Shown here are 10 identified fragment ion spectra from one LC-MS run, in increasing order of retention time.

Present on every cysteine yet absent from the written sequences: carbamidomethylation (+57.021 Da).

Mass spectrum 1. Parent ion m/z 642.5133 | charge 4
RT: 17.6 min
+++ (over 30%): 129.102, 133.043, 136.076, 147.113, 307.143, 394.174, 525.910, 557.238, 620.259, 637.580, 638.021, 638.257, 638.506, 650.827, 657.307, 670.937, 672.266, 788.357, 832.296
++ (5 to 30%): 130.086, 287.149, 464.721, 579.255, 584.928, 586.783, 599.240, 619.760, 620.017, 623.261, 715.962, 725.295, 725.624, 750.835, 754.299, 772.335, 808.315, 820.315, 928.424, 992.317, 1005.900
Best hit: FRHSEDRPFKCDCCDYSCK
Estimated confidence: 0.99
Fragment ions:
129.102 → y1-H2O
130.086 → y1-NH3
133.043 → C(cam) immonium
136.076 → Y immonium
147.113 → y1
287.149 → b2-NH3
307.143 → y2
394.174 → y3
464.721 → b7(2+)
525.910 → b12(3+)
557.238 → y4
579.255 → b13(3+)
586.783 → b9(2+)
599.240 → y13(3+)
637.580 → y14(3+)
638.257 → prec-NH3(4+)
638.506 → prec-NH3(4+)+i
650.827 → b10(2+)
657.307 → b5
670.937 → b15(3+)
672.266 → y5
725.295 → b16(3+)
725.624 → b16(3+)+i
754.299 → b17(3+)
772.335 → b6
788.357 → b12(2+)
808.315 → int(PFKCDC)
820.315 → y12(2+)
832.296 → y6
928.424 → b7
992.317 → y7
1005.900 → b15(2+)

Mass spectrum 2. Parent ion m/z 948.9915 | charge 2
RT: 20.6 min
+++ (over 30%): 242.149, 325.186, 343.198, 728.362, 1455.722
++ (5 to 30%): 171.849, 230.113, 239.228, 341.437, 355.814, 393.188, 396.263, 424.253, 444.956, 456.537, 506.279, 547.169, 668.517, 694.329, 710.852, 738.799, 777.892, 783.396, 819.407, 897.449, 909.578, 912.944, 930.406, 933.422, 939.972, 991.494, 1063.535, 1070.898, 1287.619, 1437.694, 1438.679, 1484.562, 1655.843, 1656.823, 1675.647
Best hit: IQTVPASHLQQGTASGSSK
Estimated confidence: 0.90
Fragment ions:
230.113 → int(QT)
242.149 → b2
325.186 → b3-H2O
343.198 → b3
393.188 → int(PASH)
424.253 → b4-H2O
694.329 → y8
728.362 → y15(2+)
777.892 → y16(2+)
819.407 → y17-H2O(2+)
933.422 → y10-NH3
939.972 → prec-H2O(2+)
1063.535 → y11
1287.619 → y13
1437.694 → y15-H2O
1438.679 → y15-NH3
1455.722 → y15
1655.843 → y17

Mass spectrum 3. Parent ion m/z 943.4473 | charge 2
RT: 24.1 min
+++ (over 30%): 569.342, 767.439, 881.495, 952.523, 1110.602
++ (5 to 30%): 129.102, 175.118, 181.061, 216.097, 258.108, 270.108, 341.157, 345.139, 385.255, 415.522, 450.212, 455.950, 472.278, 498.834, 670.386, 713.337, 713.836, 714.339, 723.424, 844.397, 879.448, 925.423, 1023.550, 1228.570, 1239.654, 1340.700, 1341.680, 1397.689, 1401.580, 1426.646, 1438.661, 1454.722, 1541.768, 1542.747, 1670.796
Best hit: SQESGGTESAANPTPSPIR
Estimated confidence: 0.99
Fragment ions:
175.118 → y1
216.097 → b2
258.108 → int(QE)
345.139 → b3
385.255 → y3
569.342 → y5
670.386 → y6
767.439 → y7
881.495 → y8
952.523 → y9
1023.550 → y10
1110.602 → y11
1239.654 → y12
1340.700 → y13
1397.689 → y14
1454.722 → y15
1541.768 → y16
1670.796 → y17

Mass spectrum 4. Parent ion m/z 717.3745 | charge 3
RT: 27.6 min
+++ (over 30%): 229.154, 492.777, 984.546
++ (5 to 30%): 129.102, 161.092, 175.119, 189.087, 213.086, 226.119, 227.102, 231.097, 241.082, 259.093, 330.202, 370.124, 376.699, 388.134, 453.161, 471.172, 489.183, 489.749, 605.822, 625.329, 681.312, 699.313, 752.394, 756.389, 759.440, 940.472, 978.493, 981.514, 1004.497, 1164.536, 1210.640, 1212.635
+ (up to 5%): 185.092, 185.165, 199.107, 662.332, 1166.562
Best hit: TSPLKDNPSPEPQLDDIKR
Estimated confidence: 0.90
Fragment ions:
161.092 → a2
175.119 → y1
189.087 → b2
492.777 → y8(2+)
605.822 → y10(2+)
756.389 → b7
759.440 → y6
940.472 → b9
981.514 → y17(2+)
984.546 → y8
1166.562 → b11
1210.640 → y10

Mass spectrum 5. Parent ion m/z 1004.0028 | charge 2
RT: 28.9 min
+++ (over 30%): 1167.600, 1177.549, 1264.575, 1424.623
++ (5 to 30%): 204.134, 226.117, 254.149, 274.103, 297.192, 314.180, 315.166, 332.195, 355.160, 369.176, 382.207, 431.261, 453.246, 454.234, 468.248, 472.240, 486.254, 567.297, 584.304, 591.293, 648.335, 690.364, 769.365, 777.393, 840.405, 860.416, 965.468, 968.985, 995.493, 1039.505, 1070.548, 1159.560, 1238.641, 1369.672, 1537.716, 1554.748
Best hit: APGVQGQMAPPLPDSEREK
Estimated confidence: 0.90
Fragment ions:
226.117 → b3
254.149 → int(PGV)
382.207 → int(PGVQ)
453.246 → b5
584.304 → y10(2+)
648.335 → y5
769.365 → b8
840.405 → b9
860.416 → y7
995.493 → prec-NH3(2+)
1070.548 → y9
1167.600 → y10
1238.641 → y11
1369.672 → y12
1537.716 → y14-NH3
1554.748 → y14
Likely co-fragmented peptide: VVDGTLCSPDSTSVCVQGK (2+, m/z 1004.97): y2 204.134, y3 332.195, y4 431.261, b5 472.240, y5 591.293, y6 690.364, y7 777.393, y9 965.468, y11 1177.549, y13 1424.623

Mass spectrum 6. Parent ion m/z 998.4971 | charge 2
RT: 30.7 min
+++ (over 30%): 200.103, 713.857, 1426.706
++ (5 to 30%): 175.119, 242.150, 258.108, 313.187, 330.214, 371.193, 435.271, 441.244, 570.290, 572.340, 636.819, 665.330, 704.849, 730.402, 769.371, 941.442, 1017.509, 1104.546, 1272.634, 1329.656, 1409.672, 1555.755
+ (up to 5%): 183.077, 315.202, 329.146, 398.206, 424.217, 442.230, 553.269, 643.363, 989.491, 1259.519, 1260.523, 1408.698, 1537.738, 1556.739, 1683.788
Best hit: AQLQEPGPASGTESAHFLR
Estimated confidence: 0.99
Fragment ions:
175.119 → y1
183.077 → b2-NH3
200.103 → b2
242.150 → int(QL)
258.108 → int(QE)
313.187 → b3
371.193 → int(LQE)
424.217 → b4-NH3
435.271 → y3
441.244 → b4
570.290 → b5
636.819 → y12(2+)
643.363 → y5
665.330 → y13(2+)
704.849 → y14-H2O(2+)
713.857 → y14(2+)
730.402 → y6
769.371 → y15-H2O(2+)
989.491 → prec-H2O(2+)
1017.509 → y9
1104.546 → y10
1272.634 → y12
1329.656 → y13
1408.698 → y14-H2O
1409.672 → y14-NH3
1426.706 → y14
1537.738 → y15-H2O
1555.755 → y15

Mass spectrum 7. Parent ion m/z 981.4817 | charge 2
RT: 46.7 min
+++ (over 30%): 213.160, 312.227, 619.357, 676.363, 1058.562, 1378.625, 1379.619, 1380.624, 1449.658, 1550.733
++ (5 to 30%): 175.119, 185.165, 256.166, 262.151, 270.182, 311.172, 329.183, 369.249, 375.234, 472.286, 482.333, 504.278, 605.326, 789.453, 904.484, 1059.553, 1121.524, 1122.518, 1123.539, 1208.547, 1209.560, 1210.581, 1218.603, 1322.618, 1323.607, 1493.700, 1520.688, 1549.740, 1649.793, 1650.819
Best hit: GLSALAACCPGAVDFPSLR
Estimated confidence: 0.99
Fragment ions:
175.119 → y1
256.166 → int(ALA)
311.172 → b4-H2O
329.183 → b4
375.234 → y3
472.286 → y4
619.357 → y5
904.484 → y8
1058.562 → y10
1210.581 → b13-H2O
1218.603 → y11
1378.625 → y12
1449.658 → y13
1520.688 → y14
Likely co-fragmented peptide: VLVVGLGNSGCDIATELSR (2+, m/z 980.51): b2 213.160, y2 262.151, b3 312.227, y4 504.278, y5 605.326, y6 676.363, y10 1121.524, y13 1379.619

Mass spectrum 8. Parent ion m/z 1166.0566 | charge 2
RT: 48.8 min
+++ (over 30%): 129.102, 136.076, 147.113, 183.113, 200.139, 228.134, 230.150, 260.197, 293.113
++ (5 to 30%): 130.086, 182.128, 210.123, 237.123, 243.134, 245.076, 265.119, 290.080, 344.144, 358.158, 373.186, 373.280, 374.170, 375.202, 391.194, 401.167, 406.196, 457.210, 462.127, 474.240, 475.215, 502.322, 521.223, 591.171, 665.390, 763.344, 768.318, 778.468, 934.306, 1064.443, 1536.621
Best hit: QVYTKCEGDEVEDLYELLK
Estimated confidence: 0.90
Fragment ions:
129.102 → y1-H2O
130.086 → y1-NH3
136.076 → Y immonium
147.113 → y1
200.139 → a2
210.123 → b2-H2O
228.134 → b2
230.150 → int(TK)
237.123 → int(YT-CO)
243.134 → int(EL)
245.076 → int(DE)
260.197 → y2
265.119 → int(YT)
290.080 → int(CE)
293.113 → int(YE)
344.144 → int(DEV)
358.158 → int(EVE)
373.186 → b3-H2O
373.280 → y3
374.170 → b3-NH3
391.194 → b3
401.167 → int(GDEV)
406.196 → int(LYE)
462.127 → int(CEGD)
474.240 → b4-H2O
475.215 → b4-NH3
502.322 → y4
521.223 → int(EDLY)
665.390 → y5
763.344 → b6-NH3
768.318 → b13-H2O(2+)
778.468 → y6
1064.443 → b9-NH3
1536.621 → b13-NH3

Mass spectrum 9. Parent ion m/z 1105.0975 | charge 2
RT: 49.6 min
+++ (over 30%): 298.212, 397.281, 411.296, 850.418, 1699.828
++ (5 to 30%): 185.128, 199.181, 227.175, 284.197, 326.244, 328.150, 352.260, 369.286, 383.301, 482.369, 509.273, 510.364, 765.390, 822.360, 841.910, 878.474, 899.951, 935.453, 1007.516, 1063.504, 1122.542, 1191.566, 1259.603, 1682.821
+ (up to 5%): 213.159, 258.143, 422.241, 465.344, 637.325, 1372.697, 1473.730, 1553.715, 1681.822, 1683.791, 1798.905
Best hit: ILALVPETIHDELQQSFQK
Estimated confidence: 0.99
Fragment ions:
185.128 → int(LA)
199.181 → a2
213.159 → int(LV)
227.175 → b2
258.143 → y2-NH3
284.197 → int(ALV)
298.212 → b3
328.150 → int(PET)
383.301 → a4
397.281 → int(LALV)
411.296 → b4
422.241 → y3
482.369 → a5
509.273 → y4
510.364 → b5
637.325 → y5
765.390 → y6
841.910 → y14-NH3(2+)
850.418 → y14(2+)
878.474 → y7
899.951 → y15(2+)
1007.516 → y8
1122.542 → y9
1259.603 → y10
1372.697 → y11
1473.730 → y12
1681.822 → y14-H2O
1682.821 → y14-H2O+i
1699.828 → y14
1798.905 → y15

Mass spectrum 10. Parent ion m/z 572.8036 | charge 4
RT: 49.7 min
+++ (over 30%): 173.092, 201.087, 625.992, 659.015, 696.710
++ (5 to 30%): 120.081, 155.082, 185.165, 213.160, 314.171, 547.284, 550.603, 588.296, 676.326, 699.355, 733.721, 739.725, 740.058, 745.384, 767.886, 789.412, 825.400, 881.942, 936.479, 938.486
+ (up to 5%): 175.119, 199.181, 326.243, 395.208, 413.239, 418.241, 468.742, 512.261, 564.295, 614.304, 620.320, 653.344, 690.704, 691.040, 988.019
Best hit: AELVLLDHGLYQFLEEKDR
Estimated confidence: 0.99
Fragment ions:
120.081 → F immonium
173.092 → a2
175.119 → y1
185.165 → int(LV-CO)
201.087 → b2
213.160 → int(LV)
314.171 → b3
326.243 → int(LVL)
395.208 → y6(2+)
413.239 → b4
418.241 → y3
468.742 → y7(2+)
512.261 → y12(3+)
547.284 → y4
550.603 → y13(3+)
588.296 → y14(3+)
614.304 → y9(2+)
625.992 → y15(3+)
659.015 → y16(3+)
676.326 → y5
696.710 → y17(3+)
699.355 → y11(2+)
739.725 → y18(3+)
740.058 → y18(3+)+i
767.886 → y12(2+)
789.412 → y6
825.400 → y13(2+)
881.942 → y14(2+)
936.479 → y7
938.486 → y15(2+)
988.019 → y16(2+)

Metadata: Sample details: run type: standard. Fragmented using HCD. Sample: chemically synthesised peptides.